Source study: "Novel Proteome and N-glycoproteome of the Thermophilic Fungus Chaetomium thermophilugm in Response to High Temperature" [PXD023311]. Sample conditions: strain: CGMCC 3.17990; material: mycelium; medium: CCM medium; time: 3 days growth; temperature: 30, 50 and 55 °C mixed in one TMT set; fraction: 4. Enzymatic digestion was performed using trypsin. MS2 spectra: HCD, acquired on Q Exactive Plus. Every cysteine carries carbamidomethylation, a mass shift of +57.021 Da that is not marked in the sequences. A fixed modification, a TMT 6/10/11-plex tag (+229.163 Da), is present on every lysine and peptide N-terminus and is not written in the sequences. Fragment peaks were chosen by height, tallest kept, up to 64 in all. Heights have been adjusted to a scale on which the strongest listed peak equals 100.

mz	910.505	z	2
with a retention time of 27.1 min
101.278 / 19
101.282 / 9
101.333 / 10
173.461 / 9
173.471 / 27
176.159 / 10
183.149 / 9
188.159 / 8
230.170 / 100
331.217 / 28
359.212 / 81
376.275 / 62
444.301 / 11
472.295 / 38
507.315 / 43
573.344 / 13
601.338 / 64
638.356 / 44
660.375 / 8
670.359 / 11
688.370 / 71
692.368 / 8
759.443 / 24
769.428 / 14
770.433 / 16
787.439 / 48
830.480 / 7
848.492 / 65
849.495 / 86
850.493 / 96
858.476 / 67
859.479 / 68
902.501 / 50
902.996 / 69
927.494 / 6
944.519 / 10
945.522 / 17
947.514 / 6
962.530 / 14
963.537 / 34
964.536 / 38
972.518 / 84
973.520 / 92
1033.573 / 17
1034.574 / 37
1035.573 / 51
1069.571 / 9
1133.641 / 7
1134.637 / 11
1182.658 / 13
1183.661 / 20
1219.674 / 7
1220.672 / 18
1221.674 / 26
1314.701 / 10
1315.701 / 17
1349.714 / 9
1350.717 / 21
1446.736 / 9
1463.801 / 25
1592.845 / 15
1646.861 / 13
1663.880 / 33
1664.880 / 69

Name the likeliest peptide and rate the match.
ELESVANPIMMK 99%

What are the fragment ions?
230.170 is cleaved tag, 331.217 is a1, 359.212 is b1, 376.275 is y1, 444.301 is a2, 472.295 is b2, 507.315 is y2, 573.344 is a3, 601.338 is b3, 638.356 is y3, 660.375 is a4, 670.359 is b4-H2O, 688.370 is b4, 759.443 is a5, 769.428 is b5-H2O, 787.439 is b5, 830.480 is a6, 848.492 is y5, 858.476 is b6, 859.479 is b6 isotope, 944.519 is a7, 962.530 is y6, 972.518 is b7, 973.520 is b7 isotope, 1033.573 is y7, 1069.571 is b8, 1182.658 is b9, 1219.674 is y9

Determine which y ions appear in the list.
y1, y2, y3, y5, y6, y7 and y9.

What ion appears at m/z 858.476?
Identity of m/z 858.476: b6 - the first 6 residues (ELESVA), charge 1+.

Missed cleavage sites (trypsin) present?
No site was missed.

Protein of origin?
Heat shock protein 70-like protein (CTHT_0007430, G0RYP6, Chaetomium thermophilum), residues 597 to 608.